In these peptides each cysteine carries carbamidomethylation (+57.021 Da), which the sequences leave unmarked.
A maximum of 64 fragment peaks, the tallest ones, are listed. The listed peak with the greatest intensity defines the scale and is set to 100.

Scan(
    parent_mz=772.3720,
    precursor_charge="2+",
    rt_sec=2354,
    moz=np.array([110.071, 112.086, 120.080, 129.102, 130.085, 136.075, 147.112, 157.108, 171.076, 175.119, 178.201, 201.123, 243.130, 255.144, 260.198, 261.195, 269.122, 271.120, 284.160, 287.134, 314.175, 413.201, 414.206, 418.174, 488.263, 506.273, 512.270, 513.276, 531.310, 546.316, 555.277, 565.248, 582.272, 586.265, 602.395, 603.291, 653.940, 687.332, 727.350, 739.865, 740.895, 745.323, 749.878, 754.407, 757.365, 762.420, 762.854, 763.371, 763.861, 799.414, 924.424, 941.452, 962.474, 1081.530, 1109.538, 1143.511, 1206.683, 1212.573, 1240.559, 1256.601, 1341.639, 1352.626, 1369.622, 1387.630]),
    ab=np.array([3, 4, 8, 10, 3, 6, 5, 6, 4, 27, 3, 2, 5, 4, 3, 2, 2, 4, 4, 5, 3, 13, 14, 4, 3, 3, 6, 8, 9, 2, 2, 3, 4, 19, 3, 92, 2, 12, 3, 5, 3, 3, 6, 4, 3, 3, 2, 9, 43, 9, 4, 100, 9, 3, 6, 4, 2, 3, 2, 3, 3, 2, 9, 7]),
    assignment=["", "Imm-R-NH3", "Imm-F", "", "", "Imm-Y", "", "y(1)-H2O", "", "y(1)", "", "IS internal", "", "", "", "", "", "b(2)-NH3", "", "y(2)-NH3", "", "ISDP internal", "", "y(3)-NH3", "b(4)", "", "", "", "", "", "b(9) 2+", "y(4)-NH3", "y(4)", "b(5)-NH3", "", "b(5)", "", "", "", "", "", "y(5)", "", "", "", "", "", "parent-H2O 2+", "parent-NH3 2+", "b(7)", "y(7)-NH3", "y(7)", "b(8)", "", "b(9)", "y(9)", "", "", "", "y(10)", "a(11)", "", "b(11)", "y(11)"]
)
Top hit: RMISDPVYFMER (prob. 99%)
Cleavages seen: 9 of 11
Precursor neutral mass: 1542.729 Da

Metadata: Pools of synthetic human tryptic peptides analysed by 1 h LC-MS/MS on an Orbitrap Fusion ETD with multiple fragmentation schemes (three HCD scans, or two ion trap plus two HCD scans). Sample details: run type: standard. Ion dissociation was performed by HCD. Sample: chemically synthesised peptides.